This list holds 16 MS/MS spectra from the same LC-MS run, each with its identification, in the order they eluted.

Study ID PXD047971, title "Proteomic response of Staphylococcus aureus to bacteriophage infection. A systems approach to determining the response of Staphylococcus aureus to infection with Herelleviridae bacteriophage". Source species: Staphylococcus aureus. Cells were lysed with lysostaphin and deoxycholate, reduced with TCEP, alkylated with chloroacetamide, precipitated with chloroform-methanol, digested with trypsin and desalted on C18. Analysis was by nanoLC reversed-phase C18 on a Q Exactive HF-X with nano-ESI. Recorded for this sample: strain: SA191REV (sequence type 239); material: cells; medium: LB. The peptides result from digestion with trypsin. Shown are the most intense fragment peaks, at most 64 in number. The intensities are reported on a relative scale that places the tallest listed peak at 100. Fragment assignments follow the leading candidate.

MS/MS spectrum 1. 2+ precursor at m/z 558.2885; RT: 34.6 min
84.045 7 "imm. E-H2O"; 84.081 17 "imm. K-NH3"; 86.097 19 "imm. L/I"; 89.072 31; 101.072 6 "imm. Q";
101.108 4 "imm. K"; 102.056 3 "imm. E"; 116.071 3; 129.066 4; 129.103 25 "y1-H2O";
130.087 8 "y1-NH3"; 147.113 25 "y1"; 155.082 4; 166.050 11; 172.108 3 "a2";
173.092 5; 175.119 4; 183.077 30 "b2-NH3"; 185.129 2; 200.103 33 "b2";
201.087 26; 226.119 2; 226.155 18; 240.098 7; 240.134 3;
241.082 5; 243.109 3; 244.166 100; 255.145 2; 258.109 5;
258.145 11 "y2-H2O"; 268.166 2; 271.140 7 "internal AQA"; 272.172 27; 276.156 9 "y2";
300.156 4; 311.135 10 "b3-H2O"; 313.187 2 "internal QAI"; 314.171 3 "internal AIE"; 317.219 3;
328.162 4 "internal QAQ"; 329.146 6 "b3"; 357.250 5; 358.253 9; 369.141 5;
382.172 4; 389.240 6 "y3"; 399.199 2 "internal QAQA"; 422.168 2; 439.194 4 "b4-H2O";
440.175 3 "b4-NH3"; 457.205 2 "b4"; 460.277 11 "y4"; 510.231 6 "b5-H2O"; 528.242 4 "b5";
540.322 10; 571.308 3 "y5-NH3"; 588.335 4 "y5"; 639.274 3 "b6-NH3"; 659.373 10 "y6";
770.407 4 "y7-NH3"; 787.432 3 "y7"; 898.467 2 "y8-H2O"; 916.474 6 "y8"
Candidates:
#1 AQEQAQAIEK	99%
Calculated mass: 1114.5619 Da; Backbone bonds with an ion: 8 of 9

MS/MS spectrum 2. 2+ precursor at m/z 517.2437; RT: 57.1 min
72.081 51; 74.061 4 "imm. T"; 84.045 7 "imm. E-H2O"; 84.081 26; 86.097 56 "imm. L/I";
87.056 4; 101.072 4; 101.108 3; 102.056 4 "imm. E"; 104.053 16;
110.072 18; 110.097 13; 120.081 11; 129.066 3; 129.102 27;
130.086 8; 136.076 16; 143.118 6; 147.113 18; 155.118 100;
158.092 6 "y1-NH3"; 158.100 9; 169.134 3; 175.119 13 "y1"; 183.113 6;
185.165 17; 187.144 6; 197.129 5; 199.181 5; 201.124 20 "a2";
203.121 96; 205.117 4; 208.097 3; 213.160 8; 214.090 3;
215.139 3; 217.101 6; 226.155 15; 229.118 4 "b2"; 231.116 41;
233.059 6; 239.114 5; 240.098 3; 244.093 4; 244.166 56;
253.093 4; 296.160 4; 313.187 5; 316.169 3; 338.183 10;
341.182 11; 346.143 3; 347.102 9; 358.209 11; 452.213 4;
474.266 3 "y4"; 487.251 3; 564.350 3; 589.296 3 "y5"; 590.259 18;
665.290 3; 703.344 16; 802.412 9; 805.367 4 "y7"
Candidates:
#1 DLTDDELGR	90%
Calculated mass: 1032.4724 Da; Backbone bonds with an ion: 4 of 8

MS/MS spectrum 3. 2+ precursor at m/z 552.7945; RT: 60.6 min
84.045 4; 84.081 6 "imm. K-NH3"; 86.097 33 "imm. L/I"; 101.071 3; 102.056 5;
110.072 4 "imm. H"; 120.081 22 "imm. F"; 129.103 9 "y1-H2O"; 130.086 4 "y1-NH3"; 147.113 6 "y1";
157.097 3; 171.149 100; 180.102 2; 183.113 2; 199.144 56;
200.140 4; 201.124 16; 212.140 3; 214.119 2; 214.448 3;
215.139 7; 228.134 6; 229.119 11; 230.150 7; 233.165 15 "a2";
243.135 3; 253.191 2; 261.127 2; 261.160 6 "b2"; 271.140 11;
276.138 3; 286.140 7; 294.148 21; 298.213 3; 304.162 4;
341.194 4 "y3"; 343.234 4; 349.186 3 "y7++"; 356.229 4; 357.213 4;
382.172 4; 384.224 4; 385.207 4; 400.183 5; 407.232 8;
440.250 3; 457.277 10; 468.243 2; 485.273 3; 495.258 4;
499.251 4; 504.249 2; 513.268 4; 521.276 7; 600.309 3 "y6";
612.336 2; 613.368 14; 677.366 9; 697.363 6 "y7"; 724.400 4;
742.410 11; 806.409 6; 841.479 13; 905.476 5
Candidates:
#1 FLFPSATHGK	99%
Calculated mass: 1103.5764 Da; Backbone bonds with an ion: 5 of 9
Probable second peptide in the scan: VVVEGVNIM(+15.99)K (2+), giving 199.144 -> b2; 294.148 -> y2; 298.213 -> b3; 407.232 -> y3; 521.276 -> y4; 677.366 -> y6; 806.409 -> y7; 905.476 -> y8

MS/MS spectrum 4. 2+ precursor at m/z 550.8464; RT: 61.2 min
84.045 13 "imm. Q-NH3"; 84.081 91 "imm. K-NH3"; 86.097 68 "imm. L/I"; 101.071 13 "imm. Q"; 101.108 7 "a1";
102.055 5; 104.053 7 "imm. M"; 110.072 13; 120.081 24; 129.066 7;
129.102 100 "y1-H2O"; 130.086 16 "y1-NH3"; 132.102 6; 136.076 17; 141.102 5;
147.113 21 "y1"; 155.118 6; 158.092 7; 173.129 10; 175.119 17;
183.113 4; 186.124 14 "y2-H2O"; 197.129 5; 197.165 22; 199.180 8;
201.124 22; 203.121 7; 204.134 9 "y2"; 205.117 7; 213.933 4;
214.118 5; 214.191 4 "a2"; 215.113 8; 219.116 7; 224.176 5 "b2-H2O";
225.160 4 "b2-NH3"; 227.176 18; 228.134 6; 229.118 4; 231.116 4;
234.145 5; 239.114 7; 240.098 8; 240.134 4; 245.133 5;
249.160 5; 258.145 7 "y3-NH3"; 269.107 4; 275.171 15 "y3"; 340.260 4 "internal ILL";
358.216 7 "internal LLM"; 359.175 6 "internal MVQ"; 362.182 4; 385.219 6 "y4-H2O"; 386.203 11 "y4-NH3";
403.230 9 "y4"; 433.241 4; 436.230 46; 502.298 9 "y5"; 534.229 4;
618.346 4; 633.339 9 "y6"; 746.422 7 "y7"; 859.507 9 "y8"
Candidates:
#1 KILLMVQAGK	99%
Calculated mass: 1099.6787 Da; Backbone bonds with an ion: 8 of 9

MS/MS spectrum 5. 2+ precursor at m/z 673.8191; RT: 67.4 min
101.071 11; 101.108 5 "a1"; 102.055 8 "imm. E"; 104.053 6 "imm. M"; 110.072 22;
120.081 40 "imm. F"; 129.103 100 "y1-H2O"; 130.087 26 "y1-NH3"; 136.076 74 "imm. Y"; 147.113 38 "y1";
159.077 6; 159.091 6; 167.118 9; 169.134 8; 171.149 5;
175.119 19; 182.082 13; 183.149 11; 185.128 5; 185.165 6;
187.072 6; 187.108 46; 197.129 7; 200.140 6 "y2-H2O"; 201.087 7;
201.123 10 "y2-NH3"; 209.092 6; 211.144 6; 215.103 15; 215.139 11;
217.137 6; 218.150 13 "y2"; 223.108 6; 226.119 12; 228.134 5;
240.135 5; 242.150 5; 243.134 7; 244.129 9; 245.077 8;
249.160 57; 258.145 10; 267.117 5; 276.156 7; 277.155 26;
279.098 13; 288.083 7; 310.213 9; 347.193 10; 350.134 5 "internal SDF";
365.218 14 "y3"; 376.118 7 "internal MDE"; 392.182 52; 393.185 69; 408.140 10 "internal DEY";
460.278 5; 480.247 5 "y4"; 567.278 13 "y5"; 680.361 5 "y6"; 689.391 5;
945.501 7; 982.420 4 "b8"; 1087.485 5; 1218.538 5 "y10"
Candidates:
#1 KMDEYLSDFAK	99%
Calculated mass: 1345.6224 Da; Backbone bonds with an ion: 7 of 10

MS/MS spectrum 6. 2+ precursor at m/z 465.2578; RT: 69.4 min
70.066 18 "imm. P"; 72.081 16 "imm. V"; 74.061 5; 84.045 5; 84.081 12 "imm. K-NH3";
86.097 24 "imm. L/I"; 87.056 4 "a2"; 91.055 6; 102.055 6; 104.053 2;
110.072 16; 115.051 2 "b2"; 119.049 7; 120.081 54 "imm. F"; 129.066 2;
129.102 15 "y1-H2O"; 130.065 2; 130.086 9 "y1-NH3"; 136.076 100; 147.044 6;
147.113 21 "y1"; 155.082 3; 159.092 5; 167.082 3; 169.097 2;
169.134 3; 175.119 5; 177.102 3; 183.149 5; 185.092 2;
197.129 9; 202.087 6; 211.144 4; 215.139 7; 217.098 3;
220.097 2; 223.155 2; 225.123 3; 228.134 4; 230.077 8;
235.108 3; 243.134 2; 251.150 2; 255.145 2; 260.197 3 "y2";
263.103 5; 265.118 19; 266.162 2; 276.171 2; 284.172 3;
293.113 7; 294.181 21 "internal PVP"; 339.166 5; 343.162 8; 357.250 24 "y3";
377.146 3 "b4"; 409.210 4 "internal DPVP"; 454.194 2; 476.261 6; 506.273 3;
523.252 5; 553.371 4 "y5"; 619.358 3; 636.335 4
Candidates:
#1 GGFDPVPLK	99%
Calculated mass: 928.5018 Da; Backbone bonds with an ion: 5 of 8

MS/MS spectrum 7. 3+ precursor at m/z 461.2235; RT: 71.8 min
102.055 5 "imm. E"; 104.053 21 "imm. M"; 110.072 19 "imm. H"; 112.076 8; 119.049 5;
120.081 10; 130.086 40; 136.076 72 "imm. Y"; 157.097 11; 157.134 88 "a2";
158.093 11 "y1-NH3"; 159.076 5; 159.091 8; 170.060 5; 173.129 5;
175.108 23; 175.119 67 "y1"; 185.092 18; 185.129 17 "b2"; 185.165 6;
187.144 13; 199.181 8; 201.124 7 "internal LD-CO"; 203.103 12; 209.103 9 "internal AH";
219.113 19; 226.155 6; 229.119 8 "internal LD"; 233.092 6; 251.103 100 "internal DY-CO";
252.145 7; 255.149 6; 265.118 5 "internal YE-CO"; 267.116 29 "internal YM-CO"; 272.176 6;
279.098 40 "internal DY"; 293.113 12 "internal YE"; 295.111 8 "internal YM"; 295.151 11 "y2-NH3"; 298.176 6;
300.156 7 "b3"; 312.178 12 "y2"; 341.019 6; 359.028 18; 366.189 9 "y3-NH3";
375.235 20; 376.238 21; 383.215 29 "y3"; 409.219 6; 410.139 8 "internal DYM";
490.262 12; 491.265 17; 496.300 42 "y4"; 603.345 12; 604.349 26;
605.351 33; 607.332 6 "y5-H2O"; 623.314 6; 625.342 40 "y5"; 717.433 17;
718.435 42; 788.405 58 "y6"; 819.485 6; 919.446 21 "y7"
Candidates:
#1 ALDYMYEIAHR	99%
Calculated mass: 1380.6496 Da; Backbone bonds with an ion: 9 of 10

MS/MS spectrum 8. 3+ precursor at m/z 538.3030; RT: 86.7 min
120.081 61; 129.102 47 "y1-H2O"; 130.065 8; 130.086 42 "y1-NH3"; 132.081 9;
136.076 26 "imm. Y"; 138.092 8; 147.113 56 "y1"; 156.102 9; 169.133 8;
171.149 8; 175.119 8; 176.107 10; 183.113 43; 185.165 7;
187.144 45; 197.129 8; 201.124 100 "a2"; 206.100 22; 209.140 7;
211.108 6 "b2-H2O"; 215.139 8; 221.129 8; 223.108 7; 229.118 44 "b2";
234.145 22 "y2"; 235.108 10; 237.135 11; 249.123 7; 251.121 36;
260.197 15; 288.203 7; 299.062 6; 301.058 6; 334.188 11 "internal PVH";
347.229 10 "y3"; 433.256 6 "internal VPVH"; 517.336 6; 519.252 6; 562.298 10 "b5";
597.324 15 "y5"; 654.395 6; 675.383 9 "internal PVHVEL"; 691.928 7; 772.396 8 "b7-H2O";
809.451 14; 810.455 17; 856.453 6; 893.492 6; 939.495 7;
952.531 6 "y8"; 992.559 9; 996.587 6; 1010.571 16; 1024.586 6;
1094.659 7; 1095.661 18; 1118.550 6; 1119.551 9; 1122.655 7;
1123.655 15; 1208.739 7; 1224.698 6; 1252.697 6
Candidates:
#1 EVPVHVELISYISK	99%
Calculated mass: 1611.8872 Da; Backbone bonds with an ion: 7 of 13
Probable second peptide in the scan: MFTIDFSDHTGLVK (3+), giving 517.336 -> y5; 654.395 -> y6; 856.453 -> y8; 1118.550 -> y10

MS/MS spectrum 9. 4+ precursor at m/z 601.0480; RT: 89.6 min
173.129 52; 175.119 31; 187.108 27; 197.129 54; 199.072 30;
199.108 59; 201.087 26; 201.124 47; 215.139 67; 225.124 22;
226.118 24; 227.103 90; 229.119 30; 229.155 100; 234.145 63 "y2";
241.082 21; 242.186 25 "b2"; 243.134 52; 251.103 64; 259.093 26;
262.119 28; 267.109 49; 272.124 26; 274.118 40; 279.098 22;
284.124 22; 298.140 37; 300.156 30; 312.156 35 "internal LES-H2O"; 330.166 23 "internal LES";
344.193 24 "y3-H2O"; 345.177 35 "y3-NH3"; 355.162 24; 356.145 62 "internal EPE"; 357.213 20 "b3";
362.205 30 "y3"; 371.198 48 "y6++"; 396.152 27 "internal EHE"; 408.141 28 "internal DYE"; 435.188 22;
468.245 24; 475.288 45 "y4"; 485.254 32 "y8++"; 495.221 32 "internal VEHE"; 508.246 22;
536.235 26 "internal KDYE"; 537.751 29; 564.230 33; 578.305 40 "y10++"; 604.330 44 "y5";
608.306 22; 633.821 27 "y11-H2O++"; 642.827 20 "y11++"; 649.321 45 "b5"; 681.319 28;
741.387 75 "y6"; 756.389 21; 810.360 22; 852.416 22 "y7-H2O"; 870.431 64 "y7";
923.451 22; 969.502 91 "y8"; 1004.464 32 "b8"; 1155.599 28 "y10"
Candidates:
#1 LKDYEPEELESVVEHEIQSK	99%
Calculated mass: 2400.1697 Da; Backbone bonds with an ion: 13 of 19

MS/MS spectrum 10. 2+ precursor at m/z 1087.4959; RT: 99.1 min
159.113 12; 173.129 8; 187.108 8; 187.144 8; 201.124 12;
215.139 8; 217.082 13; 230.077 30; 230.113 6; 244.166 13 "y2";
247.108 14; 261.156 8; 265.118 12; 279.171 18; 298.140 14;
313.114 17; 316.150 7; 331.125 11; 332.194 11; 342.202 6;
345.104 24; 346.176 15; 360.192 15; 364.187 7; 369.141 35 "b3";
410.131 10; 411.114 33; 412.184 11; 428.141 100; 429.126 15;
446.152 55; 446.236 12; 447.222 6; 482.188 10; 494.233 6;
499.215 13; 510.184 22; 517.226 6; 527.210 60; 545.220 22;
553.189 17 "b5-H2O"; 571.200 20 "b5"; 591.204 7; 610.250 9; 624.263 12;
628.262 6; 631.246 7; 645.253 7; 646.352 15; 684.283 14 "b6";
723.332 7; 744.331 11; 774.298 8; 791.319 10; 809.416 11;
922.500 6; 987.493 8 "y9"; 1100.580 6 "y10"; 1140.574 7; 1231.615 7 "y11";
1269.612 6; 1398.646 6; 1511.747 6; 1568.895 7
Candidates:
#1 (-17.03)-QEQSDLMQMIYGTHGDIPK	90%
Calculated mass: 2172.9820 Da; Backbone bonds with an ion: 7 of 18

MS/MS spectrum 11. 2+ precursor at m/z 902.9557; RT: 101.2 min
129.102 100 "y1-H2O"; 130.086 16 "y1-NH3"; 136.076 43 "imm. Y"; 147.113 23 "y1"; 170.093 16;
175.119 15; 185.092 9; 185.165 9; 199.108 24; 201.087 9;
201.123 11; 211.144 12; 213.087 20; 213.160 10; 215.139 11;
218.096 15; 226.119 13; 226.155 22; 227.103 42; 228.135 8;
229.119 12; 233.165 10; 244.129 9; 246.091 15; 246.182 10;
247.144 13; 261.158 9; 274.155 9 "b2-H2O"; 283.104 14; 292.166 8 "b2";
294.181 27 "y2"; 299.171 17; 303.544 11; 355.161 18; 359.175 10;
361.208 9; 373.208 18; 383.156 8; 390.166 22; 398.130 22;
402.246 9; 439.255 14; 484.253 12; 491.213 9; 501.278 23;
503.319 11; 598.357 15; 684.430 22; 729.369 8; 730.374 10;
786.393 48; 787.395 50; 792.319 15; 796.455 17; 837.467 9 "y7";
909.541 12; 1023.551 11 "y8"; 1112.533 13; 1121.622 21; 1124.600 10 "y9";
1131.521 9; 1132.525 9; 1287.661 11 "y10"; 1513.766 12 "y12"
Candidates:
#1 KYPEYTWDLTTIFK	90%
Calculated mass: 1803.9083 Da; Backbone bonds with an ion: 7 of 13

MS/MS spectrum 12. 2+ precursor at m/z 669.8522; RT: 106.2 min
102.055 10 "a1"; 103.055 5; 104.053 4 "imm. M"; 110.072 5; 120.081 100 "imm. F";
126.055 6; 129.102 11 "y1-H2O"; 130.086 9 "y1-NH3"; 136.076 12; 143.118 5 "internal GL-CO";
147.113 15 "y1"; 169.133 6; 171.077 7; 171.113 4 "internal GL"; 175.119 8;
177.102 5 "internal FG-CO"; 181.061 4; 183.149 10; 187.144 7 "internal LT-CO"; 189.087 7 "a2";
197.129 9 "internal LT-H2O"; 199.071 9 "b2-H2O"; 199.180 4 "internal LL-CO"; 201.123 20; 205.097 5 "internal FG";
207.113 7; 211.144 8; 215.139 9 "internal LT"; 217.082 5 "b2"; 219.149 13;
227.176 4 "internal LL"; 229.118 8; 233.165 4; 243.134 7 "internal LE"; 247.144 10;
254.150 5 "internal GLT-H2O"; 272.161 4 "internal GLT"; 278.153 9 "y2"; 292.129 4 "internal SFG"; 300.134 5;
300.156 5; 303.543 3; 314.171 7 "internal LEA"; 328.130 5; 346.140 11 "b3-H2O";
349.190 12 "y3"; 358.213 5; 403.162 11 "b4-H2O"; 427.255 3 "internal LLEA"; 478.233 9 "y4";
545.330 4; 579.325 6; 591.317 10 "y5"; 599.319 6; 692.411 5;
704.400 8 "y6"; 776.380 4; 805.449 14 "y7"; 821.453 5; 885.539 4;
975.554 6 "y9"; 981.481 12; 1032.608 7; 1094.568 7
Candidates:
#1 ESFGLTLLEAMK	99%
Calculated mass: 1337.6901 Da; Backbone bonds with an ion: 9 of 11

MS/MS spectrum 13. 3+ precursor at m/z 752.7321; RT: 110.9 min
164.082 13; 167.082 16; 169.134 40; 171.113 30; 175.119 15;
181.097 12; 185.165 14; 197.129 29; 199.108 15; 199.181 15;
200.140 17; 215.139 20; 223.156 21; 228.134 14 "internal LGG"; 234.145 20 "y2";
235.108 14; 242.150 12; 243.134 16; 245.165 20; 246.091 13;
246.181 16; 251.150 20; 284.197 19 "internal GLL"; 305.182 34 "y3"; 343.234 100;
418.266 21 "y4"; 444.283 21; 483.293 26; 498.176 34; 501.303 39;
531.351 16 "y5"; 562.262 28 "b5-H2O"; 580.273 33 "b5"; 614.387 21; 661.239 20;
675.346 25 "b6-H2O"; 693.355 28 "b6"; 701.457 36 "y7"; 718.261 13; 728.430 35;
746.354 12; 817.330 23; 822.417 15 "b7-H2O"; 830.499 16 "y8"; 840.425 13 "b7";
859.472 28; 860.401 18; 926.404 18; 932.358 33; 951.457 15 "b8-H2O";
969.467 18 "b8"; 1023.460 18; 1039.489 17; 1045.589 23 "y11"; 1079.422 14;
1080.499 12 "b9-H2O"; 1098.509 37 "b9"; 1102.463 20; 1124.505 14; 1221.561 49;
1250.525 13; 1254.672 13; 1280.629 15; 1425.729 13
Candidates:
#1 EAIEHIFEELGGTEGLLIASK	99%
Calculated mass: 2255.1685 Da; Backbone bonds with an ion: 12 of 20

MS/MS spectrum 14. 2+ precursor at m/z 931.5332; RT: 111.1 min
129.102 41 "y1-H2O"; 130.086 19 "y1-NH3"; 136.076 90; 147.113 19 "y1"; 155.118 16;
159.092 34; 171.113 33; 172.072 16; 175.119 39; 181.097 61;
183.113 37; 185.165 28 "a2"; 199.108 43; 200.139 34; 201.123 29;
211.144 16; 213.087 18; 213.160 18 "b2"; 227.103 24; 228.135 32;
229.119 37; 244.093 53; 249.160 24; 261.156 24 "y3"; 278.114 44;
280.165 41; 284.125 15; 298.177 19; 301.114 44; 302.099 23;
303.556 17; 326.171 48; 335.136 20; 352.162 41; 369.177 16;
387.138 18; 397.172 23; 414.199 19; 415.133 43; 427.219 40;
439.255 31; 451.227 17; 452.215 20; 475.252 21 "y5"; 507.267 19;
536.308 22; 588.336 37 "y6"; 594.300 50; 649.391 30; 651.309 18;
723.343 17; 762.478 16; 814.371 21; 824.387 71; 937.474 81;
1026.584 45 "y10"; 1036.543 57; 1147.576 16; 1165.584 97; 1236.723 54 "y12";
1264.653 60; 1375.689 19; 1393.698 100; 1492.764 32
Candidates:
#1 VLNEGLPLPDLIIVDGGK	90%
Calculated mass: 1861.0561 Da; Backbone bonds with an ion: 7 of 17
Probable second peptide in the scan: GNPTVEVEVLTESGAFGR (2+), giving 172.072 -> b2; 175.119 -> y1; 507.267 -> y5; 594.300 -> y6; 723.343 -> y7; 824.387 -> y8; 937.474 -> y9; 1036.543 -> y10; 1165.584 -> y11; 1264.653 -> y12; 1393.698 -> y13; 1492.764 -> y14

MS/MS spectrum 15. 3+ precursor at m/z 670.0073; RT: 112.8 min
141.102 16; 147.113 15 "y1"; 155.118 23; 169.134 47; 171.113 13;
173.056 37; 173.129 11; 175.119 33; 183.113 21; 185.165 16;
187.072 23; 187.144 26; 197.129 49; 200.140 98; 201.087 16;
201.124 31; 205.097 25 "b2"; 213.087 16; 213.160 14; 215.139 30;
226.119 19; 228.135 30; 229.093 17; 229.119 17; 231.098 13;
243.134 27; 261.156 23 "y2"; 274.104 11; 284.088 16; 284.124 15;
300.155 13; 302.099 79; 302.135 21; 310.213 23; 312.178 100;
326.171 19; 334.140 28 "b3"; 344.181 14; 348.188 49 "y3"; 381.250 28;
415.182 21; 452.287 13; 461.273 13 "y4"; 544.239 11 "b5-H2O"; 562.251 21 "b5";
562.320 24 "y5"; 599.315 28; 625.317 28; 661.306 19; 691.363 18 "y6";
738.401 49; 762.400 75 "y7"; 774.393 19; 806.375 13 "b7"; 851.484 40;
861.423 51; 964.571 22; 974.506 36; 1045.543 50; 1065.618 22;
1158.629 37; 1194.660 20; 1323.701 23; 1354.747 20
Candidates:
#1 FGEIDIMVNNIAETISNK	99%
Calculated mass: 2006.9983 Da; Backbone bonds with an ion: 11 of 17
Probable second peptide in the scan: DGEIVAAPVLALSLSFDHR (3+), giving 173.056 -> b2; 175.119 -> y1; 302.099 -> b3; 312.178 -> y2; 415.182 -> b4; 661.306 -> y5; 774.393 -> y6; 861.423 -> y7; 974.506 -> y8; 1045.543 -> y9; 1158.629 -> y10; 1354.747 -> y12

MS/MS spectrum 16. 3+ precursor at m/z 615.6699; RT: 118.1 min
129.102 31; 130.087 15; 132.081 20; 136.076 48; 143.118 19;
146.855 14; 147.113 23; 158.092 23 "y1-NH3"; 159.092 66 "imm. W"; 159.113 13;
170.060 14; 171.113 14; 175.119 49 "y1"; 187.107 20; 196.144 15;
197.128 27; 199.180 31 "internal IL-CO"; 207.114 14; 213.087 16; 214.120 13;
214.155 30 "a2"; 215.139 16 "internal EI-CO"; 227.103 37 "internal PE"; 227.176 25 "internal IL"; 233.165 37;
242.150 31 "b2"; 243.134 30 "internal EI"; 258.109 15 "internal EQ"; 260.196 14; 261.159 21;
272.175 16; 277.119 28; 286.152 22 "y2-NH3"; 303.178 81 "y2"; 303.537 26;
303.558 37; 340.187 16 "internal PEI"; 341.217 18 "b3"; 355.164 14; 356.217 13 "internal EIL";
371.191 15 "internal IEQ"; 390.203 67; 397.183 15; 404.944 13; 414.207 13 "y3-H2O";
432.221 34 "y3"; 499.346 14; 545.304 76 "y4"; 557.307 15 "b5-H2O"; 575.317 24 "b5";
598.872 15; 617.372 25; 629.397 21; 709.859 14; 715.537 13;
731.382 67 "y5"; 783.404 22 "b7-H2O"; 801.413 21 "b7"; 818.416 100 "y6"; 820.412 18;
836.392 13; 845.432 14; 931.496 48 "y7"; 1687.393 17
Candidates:
#1 QIVFSPEILSWIEQR	99%
Calculated mass: 1843.9832 Da; Backbone bonds with an ion: 11 of 14